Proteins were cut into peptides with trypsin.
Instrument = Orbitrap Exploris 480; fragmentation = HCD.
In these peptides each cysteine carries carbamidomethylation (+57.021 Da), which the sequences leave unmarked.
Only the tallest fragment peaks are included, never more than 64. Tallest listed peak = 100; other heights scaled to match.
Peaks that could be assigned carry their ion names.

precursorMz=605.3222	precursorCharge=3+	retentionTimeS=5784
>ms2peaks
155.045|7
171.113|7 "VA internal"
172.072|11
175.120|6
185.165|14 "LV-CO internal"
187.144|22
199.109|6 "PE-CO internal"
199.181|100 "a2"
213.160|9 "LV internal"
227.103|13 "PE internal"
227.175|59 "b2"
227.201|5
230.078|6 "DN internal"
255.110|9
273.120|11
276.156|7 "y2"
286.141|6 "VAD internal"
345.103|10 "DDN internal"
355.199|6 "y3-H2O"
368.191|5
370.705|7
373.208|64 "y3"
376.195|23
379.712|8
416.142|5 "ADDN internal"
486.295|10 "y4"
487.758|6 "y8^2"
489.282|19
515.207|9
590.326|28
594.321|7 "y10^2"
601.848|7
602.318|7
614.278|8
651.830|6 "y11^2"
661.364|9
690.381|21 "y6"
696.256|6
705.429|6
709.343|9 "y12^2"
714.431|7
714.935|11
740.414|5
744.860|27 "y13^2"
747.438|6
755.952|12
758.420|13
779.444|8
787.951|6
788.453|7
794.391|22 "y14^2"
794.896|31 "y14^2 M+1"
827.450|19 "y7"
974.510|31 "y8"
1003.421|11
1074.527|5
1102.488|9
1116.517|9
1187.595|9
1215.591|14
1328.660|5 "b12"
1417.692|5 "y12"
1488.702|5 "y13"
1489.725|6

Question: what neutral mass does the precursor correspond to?
The neutral mass is 1812.945 Da, from (m/z − 1.00728) × 3.

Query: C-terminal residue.
K (lysine).

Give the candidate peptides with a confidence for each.
ILVADDNVFHGFLPEK - firm

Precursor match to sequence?
Using the theoretical m/z of 605.3210, one obtains an error of +2.1 ppm.

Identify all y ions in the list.
y2, y3, y4, y6, y7, y8, y10, y11, y12, y13 and y14.

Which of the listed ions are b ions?
b2 and b12.

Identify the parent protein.
Electron transfer flavoprotein subunit alpha (RvY_17495-1, A0A1D1W845, Ramazzottius varieornatus), residues 78 to 93.